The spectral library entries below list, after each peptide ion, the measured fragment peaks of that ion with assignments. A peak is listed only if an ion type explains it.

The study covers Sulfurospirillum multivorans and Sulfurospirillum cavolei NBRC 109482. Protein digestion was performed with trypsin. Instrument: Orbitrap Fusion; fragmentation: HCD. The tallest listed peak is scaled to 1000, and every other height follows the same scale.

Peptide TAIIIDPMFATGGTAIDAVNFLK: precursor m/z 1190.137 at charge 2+
129.102 : 32 <y1-H2O>
147.113 : 46 <y1>
173.092 : 221 <b2>
199.180 : 81 <internal II-CO>
201.106 : 33 <internal PM-CO>
227.175 : 99 <internal II>
229.100 : 54 <internal PM>
260.197 : 44 <y2>
268.165 : 45 <b3-H2O>
286.176 : 1000 <b3>
298.212 : 31 <internal AII>
342.202 : 112 <internal IID>
344.127 : 34 <internal DPM>
371.265 : 148 <a4>
376.169 : 58 <internal PMF>
381.249 : 101 <b4-H2O>
399.260 : 624 <b4>
401.203 : 53 <internal TAID>
407.265 : 43 <y3>
447.206 : 50 <internal PMFA>
455.287 : 76 <internal IIID>
484.349 : 38 <a5>
491.197 : 33 <internal DPMF>
494.334 : 30 <b5-H2O>
512.344 : 97 <b5>
521.308 : 135 <y4>
548.254 : 50 <internal PMFAT>
620.377 : 48 <y5>
627.372 : 94 <b6>
691.414 : 139 <y6>
806.441 : 128 <y7>
876.954 : 107 <y17^2+>
919.525 : 60 <y8>
990.562 : 73 <y9>
1002.533 : 33 <b9>
1091.609 : 49 <y10>
1148.632 : 105 <y11>
1205.653 : 223 <y12>
1306.701 : 237 <y13>
1377.739 : 228 <y14>
1524.806 : 102 <y15>
1655.846 : 31 <y16>
1752.899 : 263 <y17>
1867.925 : 91 <y18>
Confidence: firm

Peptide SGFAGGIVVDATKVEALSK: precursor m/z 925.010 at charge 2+
120.081 : 432 <immonium F>
129.102 : 111 <y1-H2O>
147.113 : 102 <y1>
228.134 : 73 <internal GGI>
234.145 : 357 <y2>
292.129 : 557 <b3>
299.171 : 96 <internal AGGI>
327.203 : 73 <internal GGIV>
347.229 : 131 <y3>
363.166 : 175 <b4>
392.193 : 74 <a5>
402.177 : 91 <b5-H2O>
418.266 : 199 <y4>
420.188 : 91 <b5>
449.215 : 168 <a6>
459.199 : 457 <b6-H2O>
477.210 : 403 <b6>
547.309 : 192 <y5>
562.299 : 617 <a7>
572.283 : 248 <b7-H2O>
590.294 : 501 <b7>
630.365 : 103 <y12^2+>
646.378 : 175 <y6>
661.368 : 121 <a8>
671.352 : 127 <b8-H2O>
686.907 : 64 <y13^2+>
689.363 : 278 <b8>
715.418 : 141 <y14^2+>
743.929 : 257 <y15^2+>
774.474 : 110 <y7>
779.447 : 264 <y16^2+>
788.431 : 103 <b9>
852.982 : 82 <y17^2+>
875.521 : 170 <y8>
903.456 : 71 <b10>
916.004 : 97 <precursor-H2O^2+>
946.558 : 280 <y9>
1061.585 : 603 <y10>
1142.643 : 57 <y11-H2O>
1160.654 : 822 <y11>
1241.713 : 62 <y12-H2O>
1259.722 : 1000 <y12>
1372.807 : 120 <y13>
1429.828 : 152 <y14>
1486.850 : 273 <y15>
1557.888 : 54 <y16>
Confidence: firm

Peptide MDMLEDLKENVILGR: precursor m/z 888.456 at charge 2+
104.053 : 108 <immonium M>
175.119 : 151 <y1>
215.139 : 87 <internal LE-CO>
217.137 : 87 <internal ML-CO>
219.080 : 94 <a2>
229.118 : 75 <internal DL>
232.140 : 349 <y2>
243.134 : 88 <internal LE>
245.132 : 84 <internal ML>
247.075 : 731 <b2>
345.225 : 323 <y3>
358.161 : 133 <internal LED>
360.159 : 133 <internal DML>
374.174 : 81 <internal MLE>
378.115 : 974 <b3>
458.309 : 328 <y4>
463.205 : 133 <a4>
489.202 : 211 <internal DMLE>
491.200 : 210 <b4>
521.325 : 98 <y9^2+>
557.378 : 115 <y5>
578.838 : 96 <y10^2+>
620.242 : 101 <b5>
634.355 : 73 <y11-H2O^2+>
643.360 : 214 <y11^2+>
671.420 : 368 <y6>
699.902 : 355 <y12^2+>
735.270 : 294 <b6>
765.422 : 822 <y13^2+>
800.464 : 928 <y7>
822.936 : 256 <y14^2+>
848.352 : 92 <b7>
879.451 : 270 <precursor-H2O^2+>
928.559 : 1000 <y8>
1041.643 : 610 <y9>
1105.491 : 88 <b9>
1156.669 : 826 <y10>
1267.702 : 88 <y11-H2O>
1285.713 : 804 <y11>
1318.601 : 77 <b11>
1398.794 : 223 <y12>
Confidence: firm

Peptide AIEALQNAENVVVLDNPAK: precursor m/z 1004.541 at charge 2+
129.102 : 71 <y1-H2O>
147.113 : 74 <y1>
157.134 : 329 <a2>
185.129 : 530 <b2>
200.139 : 48 <y2-H2O>
201.087 : 107 <internal EA>
242.150 : 103 <internal LQ>
243.134 : 52 <internal IE>
296.160 : 99 <b3-H2O>
313.187 : 81 <internal ALQ>
314.171 : 599 <b3>
315.203 : 342 <y3>
357.213 : 81 <a4>
367.198 : 69 <b4-H2O>
385.208 : 1000 <b4>
412.219 : 46 <y4-NH3>
427.230 : 49 <internal ALQN>
427.255 : 48 <internal IEAL>
429.246 : 348 <y4>
442.230 : 75 <internal EALQ>
470.297 : 140 <a5>
498.293 : 258 <b5>
544.273 : 280 <y5>
626.352 : 96 <b6>
657.357 : 612 <y6>
723.368 : 89 <b7-NH3>
740.394 : 88 <b7>
746.891 : 45 <y14-H2O^2+>
756.426 : 474 <y7>
794.405 : 47 <b8-NH3>
811.431 : 114 <b8>
855.494 : 488 <y8>
940.474 : 42 <b9>
954.563 : 162 <y9>
1068.605 : 318 <y10>
1136.558 : 52 <b11-NH3>
1153.586 : 118 <b11>
1179.638 : 40 <y11-H2O>
1197.648 : 490 <y11>
1268.686 : 432 <y12>
1365.704 : 89 <y13-NH3>
1382.729 : 626 <y13>
1492.781 : 41 <y14-H2O>
1493.762 : 221 <y14-NH3>
1510.787 : 330 <y14>
1623.872 : 102 <y15>
1694.907 : 42 <y16>
Confidence: firm

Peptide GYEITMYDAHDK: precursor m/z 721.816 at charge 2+
129.102 : 328 <y1-H2O>
136.076 : 316 <immonium Y>
147.113 : 198 <y1>
193.097 : 940 <a2>
221.092 : 771 <b2>
350.135 : 615 <b3>
399.199 : 194 <y3>
470.237 : 221 <y4>
585.264 : 167 <y5>
748.327 : 374 <y6>
879.368 : 434 <y7>
980.415 : 1000 <y8>
1093.499 : 331 <y9>
1222.543 : 138 <y10>
Confidence: firm